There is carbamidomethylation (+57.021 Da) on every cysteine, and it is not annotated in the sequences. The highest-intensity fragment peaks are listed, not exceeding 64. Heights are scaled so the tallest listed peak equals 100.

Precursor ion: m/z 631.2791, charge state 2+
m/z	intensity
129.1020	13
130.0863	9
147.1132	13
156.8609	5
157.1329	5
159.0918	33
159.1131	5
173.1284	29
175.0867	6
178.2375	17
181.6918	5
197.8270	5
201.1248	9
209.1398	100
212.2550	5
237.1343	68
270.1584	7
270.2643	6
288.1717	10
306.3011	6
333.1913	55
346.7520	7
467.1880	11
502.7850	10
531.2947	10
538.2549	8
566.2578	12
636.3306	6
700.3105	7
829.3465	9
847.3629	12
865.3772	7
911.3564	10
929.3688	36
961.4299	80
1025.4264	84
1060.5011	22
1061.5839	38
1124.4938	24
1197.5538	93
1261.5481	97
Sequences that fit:
#1 HVDDVM(+15.99)SEWK 99%
Monoisotopic mass: 1260.5445 Da; Error: -0.7 ppm; Protein: Gephyrin (LOC113502955, A0A7E5WIB2); Measured neutral mass: 1260.544 Da; Order taken from the database: M6-E8
Ion assignments: y(1)-H2O at 129.1020, y(1)-NH3 at 130.0863, y(1) at 147.1132, Imm-W at 159.0918, a(2) at 209.1398, b(2) at 237.1343, y(2) at 333.1913, b(4) at 467.1880, b(5) at 566.2578, b(8)-H2O at 911.3564, b(8) at 929.3688, y(8)-CH4SO at 961.4299, y(8) at 1025.4264, y(9)-CH4SO at 1060.5011, y(9) at 1124.4938, parent at 1261.5481

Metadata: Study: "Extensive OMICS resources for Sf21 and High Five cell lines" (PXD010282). The study covers Spodoptera frugiperda and Trichoplusia ni. Conditions of this sample: strain: High Five; material: cells; extract: tryptic peptides, high pH reversed-phase prefractionated; method: MaxQuant Andromeda peak list, HCD FTMS. The proteins underwent trypsin digestion. Note that fragments of known charge are reported as if singly charged.